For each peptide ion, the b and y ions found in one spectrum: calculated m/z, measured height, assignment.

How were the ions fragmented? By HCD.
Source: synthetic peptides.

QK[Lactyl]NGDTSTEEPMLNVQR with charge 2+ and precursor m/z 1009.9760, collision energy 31
{175.119, 49} (y1+)
{303.178, 29} (y2+)
{329.182, 30} (b2+)
{402.246, 23} (y3+)
{443.225, 6} (b3+)
{500.246, 5} (b4+)
{516.289, 59} (y4+)
{615.273, 12} (b5+)
{629.373, 19} (y5+)
{716.321, 5} (b6+)
{760.413, 2} (y6+)
{803.353, 1} (b7+)
{857.466, 100} (y7+)
{904.401, 1} (b8+)
{986.509, 35} (y8+)
{1033.443, 5} (b9+)
{1115.551, 26} (y9+)
{1162.486, 6} (b10+)
{1216.599, 17} (y10+)
{1303.631, 46} (y11+)
{1390.579, 3} (b12+)
{1404.679, 35} (y12+)
{1519.706, 1} (y13+)
{1576.727, 13} (y14+)
{1690.770, 31} (y15+)
{1890.886, 2} (y16+)

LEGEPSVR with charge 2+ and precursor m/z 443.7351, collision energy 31
{175.119, 31} (y1+)
{229.640, 5} (y4++)
{243.134, 37} (b2+)
{274.187, 2} (y2+)
{294.161, 1} (y5++)
{300.155, 6} (b3+)
{361.219, 3} (y3+)
{387.193, 10} (y7++)
{429.198, 6} (b4+)
{458.272, 85} (y4+)
{526.251, 1} (b5+)
{587.315, 5} (y5+)
{644.336, 100} (y6+)
{712.351, 1} (b7+)
{773.379, 35} (y7+)

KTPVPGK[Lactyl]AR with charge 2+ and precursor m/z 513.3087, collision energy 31
{175.119, 14} (y1+)
{230.150, 22} (b2+)
{246.156, 1} (y2+)
{300.677, 31} (y5++)
{327.203, 1} (b3+)
{398.737, 10} (y7++)
{426.271, 4} (b4+)
{446.272, 1} (y3+)
{503.294, 4} (y4+)
{523.324, 1} (b5+)
{600.346, 75} (y5+)
{699.415, 3} (y6+)
{796.468, 100} (y7+)
{897.515, 13} (y8+)

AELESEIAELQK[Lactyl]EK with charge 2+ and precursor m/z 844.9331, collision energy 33
{147.113, 17} (y1+)
{201.087, 100} (b2+)
{314.171, 41} (b3+)
{443.214, 14} (b4+)
{476.271, 40} (y3+)
{530.246, 24} (b5+)
{604.330, 24} (y4+)
{717.414, 35} (y5+)
{846.457, 44} (y6+)
{917.494, 82} (y7+)
{1030.578, 50} (y8+)
{1159.620, 14} (y9+)
{1246.652, 47} (y10+)
{1375.695, 14} (y11+)

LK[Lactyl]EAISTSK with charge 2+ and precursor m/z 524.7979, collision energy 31
{147.113, 42} (y1+)
{234.145, 24} (y2+)
{314.207, 34} (b2+)
{335.193, 13} (y3+)
{422.225, 40} (y4+)
{443.250, 15} (b3+)
{468.256, 30} (y8++)
{514.287, 8} (b4+)
{535.309, 20} (y5+)
{606.346, 31} (y6+)
{627.371, 1} (b5+)
{714.403, 1} (b6+)
{735.388, 100} (y7+)
{815.451, 2} (b7+)
{902.483, 1} (b8+)
{935.504, 37} (y8+)

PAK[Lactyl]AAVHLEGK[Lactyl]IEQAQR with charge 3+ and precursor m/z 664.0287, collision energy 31
{169.097, 37} (b2+)
{175.119, 25} (y1+)
{220.629, 1} (b4++)
{251.640, 1} (y4++)
{256.147, 1} (b5++)
{303.178, 8} (y2+)
{369.213, 38} (b3+)
{372.704, 1} (y6++)
{374.211, 100} (b7++)
{374.215, 100} (y3+)
{430.753, 14} (b8++)
{440.250, 13} (b4+)
{472.762, 1} (y7++)
{495.274, 32} (b9++)
{501.272, 5} (y8++)
{502.273, 26} (y4+)
{511.287, 20} (b5+)
{523.785, 5} (b10++)
{610.356, 41} (b6+)
{622.336, 7} (y10++)
{623.843, 28} (b11++)
{631.316, 43} (y5+)
{680.385, 5} (b12++)
{690.865, 28} (y11++)
{740.399, 8} (y12++)
{744.400, 37} (y6+)
{744.906, 3} (b13++)
{747.415, 14} (b7+)
{775.918, 8} (y13++)
{808.936, 2} (b14++)
{811.436, 34} (y14++)
{844.454, 1} (b15++)
{860.499, 5} (b8+)
{911.495, 40} (y15++)
{944.516, 11} (y7+)
{947.013, 36} (y16++)
{989.541, 6} (b9+)
{1001.537, 52} (y8+)
{1046.563, 3} (b10+)
{1130.580, 55} (y9+)
{1243.664, 26} (y10+)
{1246.679, 6} (b11+)
{1359.763, 1} (b12+)
{1380.723, 11} (y11+)
{1479.791, 2} (y12+)
{1488.806, 1} (b13+)
{1550.828, 1} (y13+)
{1621.866, 1} (y14+)

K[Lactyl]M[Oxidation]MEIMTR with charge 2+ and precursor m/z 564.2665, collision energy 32
{175.119, 27} (y1+)
{276.167, 11} (y2+)
{348.159, 29} (b2+)
{390.691, 1} (y6++)
{407.207, 20} (y3+)
{464.208, 1} (y7++)
{477.211, 1} (b7++)
{479.199, 5} (b3+)
{520.291, 22} (y4+)
{608.242, 4} (b4+)
{649.334, 26} (y5+)
{721.326, 1} (b5+)
{780.374, 100} (y6+)
{852.366, 1} (b6+)
{927.410, 20} (y7+)

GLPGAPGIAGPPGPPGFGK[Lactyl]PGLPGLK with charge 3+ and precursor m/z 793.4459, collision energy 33
{147.113, 47} (y1+)
{171.113, 28} (b2+)
{260.197, 24} (y2+)
{268.166, 17} (b3+)
{325.187, 55} (b4+)
{396.224, 59} (b5+)
{943.530, 51} (y20++)
{992.057, 100} (y21++)
{1116.612, 16} (b25++)